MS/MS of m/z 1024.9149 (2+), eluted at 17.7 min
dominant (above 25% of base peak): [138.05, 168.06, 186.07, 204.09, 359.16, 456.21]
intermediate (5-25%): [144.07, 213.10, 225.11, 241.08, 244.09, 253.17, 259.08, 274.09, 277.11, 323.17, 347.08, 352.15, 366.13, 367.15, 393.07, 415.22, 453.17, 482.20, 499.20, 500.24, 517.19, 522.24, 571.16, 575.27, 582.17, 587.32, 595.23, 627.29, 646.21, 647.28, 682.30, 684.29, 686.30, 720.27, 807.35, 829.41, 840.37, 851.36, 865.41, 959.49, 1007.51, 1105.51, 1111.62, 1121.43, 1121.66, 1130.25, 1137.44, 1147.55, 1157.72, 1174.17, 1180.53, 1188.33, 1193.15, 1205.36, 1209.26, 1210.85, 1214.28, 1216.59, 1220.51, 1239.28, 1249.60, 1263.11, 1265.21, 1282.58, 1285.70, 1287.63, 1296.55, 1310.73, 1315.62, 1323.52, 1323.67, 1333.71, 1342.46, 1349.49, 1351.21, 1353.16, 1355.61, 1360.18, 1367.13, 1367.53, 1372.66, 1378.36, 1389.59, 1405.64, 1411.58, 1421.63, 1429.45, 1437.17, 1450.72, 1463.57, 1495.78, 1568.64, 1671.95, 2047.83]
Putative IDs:
- EEEEEETETNFPEPPQD (fairly high)
Theoretical neutral mass: 2047.8018 Da; Error: +6.6 ppm; Intensity explained: 23%; Cleavages seen: 6 of 16; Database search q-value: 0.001; Protein: B-lymphocyte antigen CD20 (MS4A1, P11836); Location: 269-285; Organism: Homo sapiens
Fragment annotation: 359.16 is y3, 456.21 is y4, 682.30 is y6, 259.08 is b2, 517.19 is b4, 646.21 is b5, 1367.53 is b11, 244.09 is y2-H2O, 241.08 is b2-H2O, 1349.49 is b11-H2O, 323.17 is int. PPQ

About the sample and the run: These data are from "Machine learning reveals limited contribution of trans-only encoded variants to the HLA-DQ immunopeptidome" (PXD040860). Taxonomy: Homo sapiens. Experimental condition: run type: fraction series; strain: IHW09093; material: HLA-homozygous B lymphoblastoid cells; medium: RPMI with 15% fetal bovine serum and sodium pyruvate; extract: HLA-DQ-bound peptides (SPVL3 antibody affinity eluate); fraction: RP-HPLC fraction 19. Prep note: protease digestion skipped. Instrument = TripleTOF 5600.